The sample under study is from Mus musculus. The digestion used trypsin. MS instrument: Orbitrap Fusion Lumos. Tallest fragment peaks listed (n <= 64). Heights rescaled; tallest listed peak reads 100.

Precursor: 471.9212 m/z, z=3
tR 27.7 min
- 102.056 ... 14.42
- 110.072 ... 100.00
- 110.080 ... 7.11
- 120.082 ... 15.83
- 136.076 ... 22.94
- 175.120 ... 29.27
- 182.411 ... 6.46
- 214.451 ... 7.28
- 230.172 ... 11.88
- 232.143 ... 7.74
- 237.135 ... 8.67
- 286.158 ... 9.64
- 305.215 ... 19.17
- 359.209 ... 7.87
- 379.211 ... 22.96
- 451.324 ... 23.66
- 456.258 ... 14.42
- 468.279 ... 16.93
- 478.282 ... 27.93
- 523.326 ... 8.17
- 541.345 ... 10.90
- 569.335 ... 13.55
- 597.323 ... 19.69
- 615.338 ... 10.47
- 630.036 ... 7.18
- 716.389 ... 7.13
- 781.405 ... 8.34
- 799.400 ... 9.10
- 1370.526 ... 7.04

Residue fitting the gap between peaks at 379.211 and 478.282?
Gap: 99.071 | Match: valine (V) | Residue mass: 99.068

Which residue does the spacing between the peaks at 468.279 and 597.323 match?
The gap comes to 129.044. The residue that fits is glutamate (E), residue mass 129.043.

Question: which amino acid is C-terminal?
That is arginine (R).

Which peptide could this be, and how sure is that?
#1 (+304.21)-YETTHVFGR, 0.99

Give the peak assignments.
110.072 (H immonium), 175.120 (y1), 478.282 (y4), 379.211 (y3), 136.076 (Y immonium), 597.323 (b2), 305.215 (whole tag), 468.279 (b1), 120.082 (F immonium), 102.056 (E immonium), 569.335 (a2), 615.338 (y5), 237.135 (internal HV), 781.405 (b4-H2O), 232.143 (y2), 716.389 (y6)

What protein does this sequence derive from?
Histone acetyltransferase KAT2A (Kat2a, Q9JHD2), residues 306 to 314.

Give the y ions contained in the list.
y1, y2, y3, y4, y5 and y6.

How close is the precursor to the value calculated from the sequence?
Theoretical m/z 471.9197; mass error +3.2 ppm.